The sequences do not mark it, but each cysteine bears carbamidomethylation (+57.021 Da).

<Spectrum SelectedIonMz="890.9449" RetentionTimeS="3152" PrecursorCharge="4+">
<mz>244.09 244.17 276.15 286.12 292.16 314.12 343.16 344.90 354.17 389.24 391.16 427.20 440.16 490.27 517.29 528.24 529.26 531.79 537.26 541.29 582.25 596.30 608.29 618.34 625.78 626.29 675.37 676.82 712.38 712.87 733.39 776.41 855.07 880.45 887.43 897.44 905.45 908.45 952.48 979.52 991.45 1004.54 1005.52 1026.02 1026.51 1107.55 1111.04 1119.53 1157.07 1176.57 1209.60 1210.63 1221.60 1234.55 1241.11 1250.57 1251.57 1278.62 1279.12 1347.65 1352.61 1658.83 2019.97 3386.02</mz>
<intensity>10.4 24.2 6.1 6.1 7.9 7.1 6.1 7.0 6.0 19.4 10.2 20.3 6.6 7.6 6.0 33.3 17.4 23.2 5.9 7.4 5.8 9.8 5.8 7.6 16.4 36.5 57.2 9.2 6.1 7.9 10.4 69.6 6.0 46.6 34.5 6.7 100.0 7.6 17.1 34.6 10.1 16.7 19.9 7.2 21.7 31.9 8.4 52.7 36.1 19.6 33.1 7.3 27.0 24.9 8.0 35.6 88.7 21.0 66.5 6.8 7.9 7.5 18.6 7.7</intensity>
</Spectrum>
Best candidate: SASYKPVFVTEITDDLHFYVQDVETGTQLEK as its M+1 isotope, 0.90
Formula: C161H243N37O54 | Share of listed intensity explained: 58% | Protein's organism: Homo sapiens | Neutral mass: 3559.750 Da (M+1 peak)
Peak annotations:
905.45,y8
776.41,y7
1279.12,b22 2+ iso1
675.37,y6
1119.53,y10
880.45,b8
1157.07,b20 2+
979.52,b9
887.43,y8-H2O
1209.60,b11
1107.55,b19 2+
531.79,b10-H2O 2+
1278.62,b22 2+
389.24,y3
952.48,b17 2+
1004.54,y9
244.09,int(QD)
733.39,b7
391.16,b4-H2O
596.30,b11-H2O 2+
292.16,int(YK)
490.27,b9 2+
618.34,y5
1026.02,b18 2+
897.44,y15 2+
276.15,y2
712.38,b13 2+
343.16,int(VQD)
517.29,y4
537.26,b5

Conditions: The sample analysed here came from Homo sapiens. Sample conditions: run type: fraction series; strain: MHCC97H; material: cells; health: hepatocellular carcinoma; method: Q Exactive, data-dependent LC-MS/MS; fraction: fraction 8. Dissociation method: HCD.